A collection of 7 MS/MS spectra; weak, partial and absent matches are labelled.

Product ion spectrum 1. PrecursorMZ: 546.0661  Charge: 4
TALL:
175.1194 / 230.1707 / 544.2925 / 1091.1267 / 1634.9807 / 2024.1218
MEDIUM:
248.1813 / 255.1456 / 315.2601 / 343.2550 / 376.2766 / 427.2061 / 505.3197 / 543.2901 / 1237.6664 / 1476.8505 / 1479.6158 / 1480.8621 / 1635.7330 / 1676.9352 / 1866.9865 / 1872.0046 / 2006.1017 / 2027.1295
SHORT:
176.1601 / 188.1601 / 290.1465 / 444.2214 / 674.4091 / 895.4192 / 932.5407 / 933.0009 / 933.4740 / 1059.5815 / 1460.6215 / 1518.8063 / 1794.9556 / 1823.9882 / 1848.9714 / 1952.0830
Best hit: (tmt)-K(tmt)EEEK(tmt)ETDEK(tmt) (weak)
Annotated peaks:
m/z 376.2766: y1
m/z 505.3197: y2
m/z 1676.9352: b8
m/z 1091.1267: precursor^2
m/z 230.1707: whole tag

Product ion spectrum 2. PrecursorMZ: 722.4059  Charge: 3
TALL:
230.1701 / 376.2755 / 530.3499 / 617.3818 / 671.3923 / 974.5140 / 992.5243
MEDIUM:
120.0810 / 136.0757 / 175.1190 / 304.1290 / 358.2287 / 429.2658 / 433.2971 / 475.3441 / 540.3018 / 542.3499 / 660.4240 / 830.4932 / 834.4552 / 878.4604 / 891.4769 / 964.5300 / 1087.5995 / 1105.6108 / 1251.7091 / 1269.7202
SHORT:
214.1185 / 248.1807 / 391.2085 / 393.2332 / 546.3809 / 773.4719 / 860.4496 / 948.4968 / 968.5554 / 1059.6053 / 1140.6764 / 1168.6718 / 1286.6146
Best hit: (tmt)-QAIEYGTLMVGGVSPGK(tmt) (very strong)
Annotated peaks:
m/z 376.2755: y1
m/z 433.2971: y2
m/z 530.3499: y3
m/z 617.3818: y4
m/z 773.4719: y6
m/z 830.4932: y7
m/z 358.2287: b1
m/z 429.2658: b2
m/z 542.3499: b3
m/z 671.3923: b4
m/z 834.4552: b5
m/z 891.4769: b6
m/z 992.5243: b7
m/z 1105.6108: b8
m/z 974.5140: b7-18
m/z 1087.5995: b8-18
m/z 964.5300: a7
m/z 214.1185: VGG internal
m/z 136.0757: immonium Y
m/z 230.1701: whole tag

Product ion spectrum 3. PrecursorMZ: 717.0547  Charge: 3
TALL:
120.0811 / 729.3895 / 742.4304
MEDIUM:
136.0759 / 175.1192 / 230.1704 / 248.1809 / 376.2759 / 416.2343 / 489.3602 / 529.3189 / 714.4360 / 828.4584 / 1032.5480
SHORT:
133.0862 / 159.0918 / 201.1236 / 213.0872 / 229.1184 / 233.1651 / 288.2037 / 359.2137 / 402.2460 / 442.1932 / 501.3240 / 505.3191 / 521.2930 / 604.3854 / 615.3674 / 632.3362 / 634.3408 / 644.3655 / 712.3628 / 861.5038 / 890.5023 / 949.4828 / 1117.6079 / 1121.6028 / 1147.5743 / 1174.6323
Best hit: (tmt)-EGINVFLDGFVPTENLR (very strong)
Annotated peaks:
m/z 175.1192: y1
m/z 288.2037: y2
m/z 402.2460: y3
m/z 632.3362: y5
m/z 729.3895: y6
m/z 828.4584: y7
m/z 1032.5480: y9
m/z 1147.5743: y10
m/z 359.2137: b1
m/z 416.2343: b2
m/z 529.3189: b3
m/z 742.4304: b5
m/z 1117.6079: b8
m/z 1174.6323: b9
m/z 712.3628: y6-17
m/z 501.3240: a3
m/z 714.4360: a5
m/z 201.1236: LD-28 internal
m/z 229.1184: LD internal
m/z 442.1932: PTEN internal
m/z 120.0811: immonium F
m/z 230.1704: whole tag

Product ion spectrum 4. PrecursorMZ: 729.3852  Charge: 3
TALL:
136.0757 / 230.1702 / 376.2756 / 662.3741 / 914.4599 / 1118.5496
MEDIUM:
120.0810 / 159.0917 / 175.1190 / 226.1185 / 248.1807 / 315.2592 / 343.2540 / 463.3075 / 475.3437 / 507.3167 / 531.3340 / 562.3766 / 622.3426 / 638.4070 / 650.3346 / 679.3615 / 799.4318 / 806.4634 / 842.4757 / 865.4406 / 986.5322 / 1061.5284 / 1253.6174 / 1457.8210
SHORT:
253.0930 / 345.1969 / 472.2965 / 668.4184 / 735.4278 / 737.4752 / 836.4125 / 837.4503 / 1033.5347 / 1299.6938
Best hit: (tmt)-ISTMHDFGYVALDMK(tmt) (very strong)
Annotated peaks:
m/z 376.2756: y1
m/z 507.3167: y2
m/z 622.3426: y3
m/z 735.4278: y4
m/z 806.4634: y5
m/z 343.2540: b1
m/z 531.3340: b3
m/z 662.3741: b4
m/z 799.4318: b5
m/z 914.4599: b6
m/z 1061.5284: b7
m/z 1118.5496: b8
m/z 315.2592: a1
m/z 1033.5347: a7
m/z 253.0930: HD internal
m/z 120.0810: immonium F
m/z 136.0757: immonium Y
m/z 230.1702: whole tag

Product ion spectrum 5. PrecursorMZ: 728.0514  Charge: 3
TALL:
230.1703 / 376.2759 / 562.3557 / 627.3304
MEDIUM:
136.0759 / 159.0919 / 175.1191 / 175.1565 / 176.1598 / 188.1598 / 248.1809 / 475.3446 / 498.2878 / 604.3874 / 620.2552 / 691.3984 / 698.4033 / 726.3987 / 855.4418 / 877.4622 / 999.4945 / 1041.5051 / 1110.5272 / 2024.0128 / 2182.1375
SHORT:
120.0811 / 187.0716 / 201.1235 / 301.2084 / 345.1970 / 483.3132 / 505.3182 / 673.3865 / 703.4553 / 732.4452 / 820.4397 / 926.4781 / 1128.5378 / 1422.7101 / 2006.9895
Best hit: (tmt)-DC(cam)DETK(tmt)GWINEK(tmt) (strong)
Annotated peaks:
m/z 376.2759: y1
m/z 505.3182: y2
m/z 732.4452: y4
m/z 345.1970: b1
m/z 620.2552: b3
m/z 2182.1375: precursor
m/z 159.0919: immonium W
m/z 230.1703: whole tag

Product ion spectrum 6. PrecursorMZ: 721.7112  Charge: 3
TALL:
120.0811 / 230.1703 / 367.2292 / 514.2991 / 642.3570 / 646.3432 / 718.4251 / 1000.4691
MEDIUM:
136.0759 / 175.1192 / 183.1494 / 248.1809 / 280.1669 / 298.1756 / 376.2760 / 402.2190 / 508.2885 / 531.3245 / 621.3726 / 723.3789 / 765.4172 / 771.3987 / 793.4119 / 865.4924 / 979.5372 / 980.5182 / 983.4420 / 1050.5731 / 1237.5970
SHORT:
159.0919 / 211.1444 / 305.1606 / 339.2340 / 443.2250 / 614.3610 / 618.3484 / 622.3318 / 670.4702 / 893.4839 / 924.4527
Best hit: (tmt)-HFQENDLANFPLSVFR (very strong)
Annotated peaks:
m/z 175.1192: y1
m/z 508.2885: y4
m/z 621.3726: y5
m/z 718.4251: y6
m/z 865.4924: y7
m/z 979.5372: y8
m/z 1050.5731: y9
m/z 367.2292: b1
m/z 514.2991: b2
m/z 642.3570: b3
m/z 771.3987: b4
m/z 443.2250: b5^2
m/z 1000.4691: b6
m/z 305.1606: y2-17
m/z 983.4420: b6-17
m/z 339.2340: a1
m/z 614.3610: a3
m/z 183.1494: PL-28 internal
m/z 211.1444: PL internal
m/z 280.1669: PLS-18 internal
m/z 298.1756: PLS internal
m/z 120.0811: immonium F
m/z 230.1703: whole tag

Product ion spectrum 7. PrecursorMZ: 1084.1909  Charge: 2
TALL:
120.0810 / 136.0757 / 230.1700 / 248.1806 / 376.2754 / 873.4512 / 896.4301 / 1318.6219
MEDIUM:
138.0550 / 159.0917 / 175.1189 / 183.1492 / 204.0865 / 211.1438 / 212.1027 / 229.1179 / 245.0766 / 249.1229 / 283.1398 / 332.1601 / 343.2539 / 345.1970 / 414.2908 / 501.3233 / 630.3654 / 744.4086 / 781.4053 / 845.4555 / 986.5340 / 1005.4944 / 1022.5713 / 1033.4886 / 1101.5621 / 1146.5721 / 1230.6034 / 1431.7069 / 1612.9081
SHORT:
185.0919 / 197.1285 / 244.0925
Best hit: no confident match

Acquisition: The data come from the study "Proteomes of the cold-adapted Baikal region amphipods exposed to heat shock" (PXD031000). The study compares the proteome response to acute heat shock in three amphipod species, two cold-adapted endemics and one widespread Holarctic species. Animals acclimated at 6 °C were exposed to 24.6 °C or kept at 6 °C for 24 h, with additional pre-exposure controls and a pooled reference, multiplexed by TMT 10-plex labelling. Proteins were digested with trypsin. For these measurements the instrument was Q Exactive. Fragment m/z values are singly charged equivalents where a charge could be assigned, and as recorded otherwise.